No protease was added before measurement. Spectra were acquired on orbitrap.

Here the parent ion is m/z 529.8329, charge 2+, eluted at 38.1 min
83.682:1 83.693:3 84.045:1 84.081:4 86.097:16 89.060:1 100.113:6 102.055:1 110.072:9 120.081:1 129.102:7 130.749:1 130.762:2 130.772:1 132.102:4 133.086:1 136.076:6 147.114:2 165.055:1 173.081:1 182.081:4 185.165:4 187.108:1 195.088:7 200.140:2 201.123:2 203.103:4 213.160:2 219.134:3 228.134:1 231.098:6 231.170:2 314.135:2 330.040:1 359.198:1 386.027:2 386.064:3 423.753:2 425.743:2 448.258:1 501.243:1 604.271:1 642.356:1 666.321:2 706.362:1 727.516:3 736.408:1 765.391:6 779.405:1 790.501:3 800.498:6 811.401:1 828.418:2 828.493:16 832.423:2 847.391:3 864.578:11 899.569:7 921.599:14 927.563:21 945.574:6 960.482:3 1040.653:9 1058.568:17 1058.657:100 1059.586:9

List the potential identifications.
HGHKRIVVL
Assignment confidence: 0.99
Other possibilities: nothing close

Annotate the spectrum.
K-NH3 immonium	84.081
L/I immonium	86.097
H immonium	110.072
y1	132.102
b2	195.088
y2-H2O	213.160
y2	231.170
b3-H2O	314.135
y6	727.516
a7	800.498
b7	828.493
y7	864.578
a8	899.569
y8	921.599
b8	927.563
parent	1058.657